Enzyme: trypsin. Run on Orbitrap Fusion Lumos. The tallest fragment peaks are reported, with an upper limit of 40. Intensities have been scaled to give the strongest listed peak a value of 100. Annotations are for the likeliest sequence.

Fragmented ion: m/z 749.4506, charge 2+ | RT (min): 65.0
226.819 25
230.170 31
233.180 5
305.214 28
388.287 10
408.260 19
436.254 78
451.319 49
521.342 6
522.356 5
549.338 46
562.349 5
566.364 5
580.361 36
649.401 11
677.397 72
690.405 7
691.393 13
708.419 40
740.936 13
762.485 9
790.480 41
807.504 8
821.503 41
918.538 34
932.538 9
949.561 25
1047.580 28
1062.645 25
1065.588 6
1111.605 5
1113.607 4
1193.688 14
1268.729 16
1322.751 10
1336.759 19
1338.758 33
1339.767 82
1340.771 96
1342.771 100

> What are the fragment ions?
305.214 whole tag, 408.260 a1, 436.254 b1, 451.319 y1, 521.342 a2, 549.338 b2, 562.349 y2-H2O, 580.361 y2, 649.401 a3, 677.397 b3, 690.405 y3-H2O, 691.393 y3-NH3, 708.419 y3, 740.936 precursor-NH3^2+, 762.485 a4, 790.480 b4, 821.503 y4, 918.538 b5, 932.538 y5-NH3, 949.561 y5, 1047.580 b6, 1062.645 y6

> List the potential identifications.
1. (tmtpro)-MLQLQEK(tmtpro) [almost certain, 99%]